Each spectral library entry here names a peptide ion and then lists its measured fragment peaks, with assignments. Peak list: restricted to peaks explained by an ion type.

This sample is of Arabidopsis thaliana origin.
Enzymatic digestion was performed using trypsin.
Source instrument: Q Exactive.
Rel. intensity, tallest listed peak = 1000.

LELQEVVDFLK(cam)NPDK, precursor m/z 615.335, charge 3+
* 359.199|253 y3+
* 473.231|234 y4+
* 517.278|99 y8++
* 658.355|361 y5+
* 671.855|171 y11-H2O++
* 712.397|123 b6+
* 736.372|459 y12-NH3++
* 771.438|306 y6+
* 801.437|79 y13++
* 1033.541|963 y8+
* 1132.604|1000 y9+
* 1231.673|413 y10+
* 1360.705|549 y11+
How sure: probable, 90%